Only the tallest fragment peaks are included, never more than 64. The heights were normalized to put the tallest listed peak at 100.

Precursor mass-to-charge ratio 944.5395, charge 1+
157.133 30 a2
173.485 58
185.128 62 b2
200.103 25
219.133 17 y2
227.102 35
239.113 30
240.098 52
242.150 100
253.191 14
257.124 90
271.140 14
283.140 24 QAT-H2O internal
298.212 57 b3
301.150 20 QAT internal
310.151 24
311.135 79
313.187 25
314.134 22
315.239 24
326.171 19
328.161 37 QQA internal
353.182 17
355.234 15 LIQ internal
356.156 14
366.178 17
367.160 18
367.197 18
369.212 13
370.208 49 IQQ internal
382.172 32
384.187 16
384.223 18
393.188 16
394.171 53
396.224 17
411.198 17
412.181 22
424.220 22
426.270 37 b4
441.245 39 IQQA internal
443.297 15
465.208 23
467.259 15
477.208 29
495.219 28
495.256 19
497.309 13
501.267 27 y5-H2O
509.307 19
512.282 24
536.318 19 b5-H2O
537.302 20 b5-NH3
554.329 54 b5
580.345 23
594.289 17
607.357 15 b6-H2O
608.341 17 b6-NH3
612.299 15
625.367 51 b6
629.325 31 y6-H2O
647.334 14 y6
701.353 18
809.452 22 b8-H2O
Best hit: ALIQQATTV, very high, 99%
Theoretical neutral mass: 943.5338 Da; Precursor mass error: -1.7 ppm; Intensity explained: 36%; Observed mass: 943.532 Da

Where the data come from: The sample originates from Homo sapiens. Sample conditions: run type: fraction series; strain: SK-N-MC expressing HLA-A*02:01; material: cells; health: Ewing sarcoma; treatment: untreated; extract: HLA class I peptides (bb7.2 immunoprecipitation); fraction: 5. Prep note: protease digestion skipped. The peptides were measured on Orbitrap Fusion.